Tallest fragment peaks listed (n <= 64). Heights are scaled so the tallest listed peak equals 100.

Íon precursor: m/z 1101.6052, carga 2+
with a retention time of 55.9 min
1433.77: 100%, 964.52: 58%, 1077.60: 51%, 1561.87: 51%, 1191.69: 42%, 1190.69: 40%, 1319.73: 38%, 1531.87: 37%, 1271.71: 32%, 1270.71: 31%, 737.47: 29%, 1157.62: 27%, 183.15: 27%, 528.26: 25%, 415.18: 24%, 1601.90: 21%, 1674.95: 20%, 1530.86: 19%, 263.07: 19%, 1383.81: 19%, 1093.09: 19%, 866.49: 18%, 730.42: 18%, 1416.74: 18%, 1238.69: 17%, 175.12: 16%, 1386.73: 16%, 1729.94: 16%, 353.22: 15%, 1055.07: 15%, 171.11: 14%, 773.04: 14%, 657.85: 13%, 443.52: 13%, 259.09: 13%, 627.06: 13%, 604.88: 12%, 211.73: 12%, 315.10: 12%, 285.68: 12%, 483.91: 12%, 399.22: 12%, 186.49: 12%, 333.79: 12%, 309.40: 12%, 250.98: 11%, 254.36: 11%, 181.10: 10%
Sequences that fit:
* IGVEELKNELLSFVNTGALR: 0.99
Molecular formula: C98H164N26O31 | Theoretical neutral mass: 2201.2056 Da | Precursor error: -4.4 ppm | Intensity explained: 52% | Bonds covered: 11 of 19 | Source protein: tRNA modification GTPase MnmE (mnmE, A5FGE0) | Protein positions: 374-393 | Species: Flavobacterium johnsoniae | Observed mass: 2201.196 Da
Ions assigned:
y1: 175.12
y7: 730.42
y9: 964.52
y10: 1077.60
y11: 1190.69
y12: 1319.73
y13: 1433.77
y14: 1561.87
y15: 1674.95
b2: 171.11
b4: 399.22
b5: 528.26
b11: 1238.69
y13-NH3: 1416.74
prec-NH3++: 1093.09
internal-EE: 259.09
internal-GVEE: 415.18
y11 M+1: 1191.69

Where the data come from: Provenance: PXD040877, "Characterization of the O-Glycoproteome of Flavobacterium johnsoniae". Species of origin: Flavobacterium johnsoniae UW101. Conditions of this sample: strain: UW101; extract: SDS-PAGE gel bands, trypsin digest. Proteins were proteolysed with trypsin. Recorded on Orbitrap Fusion Lumos.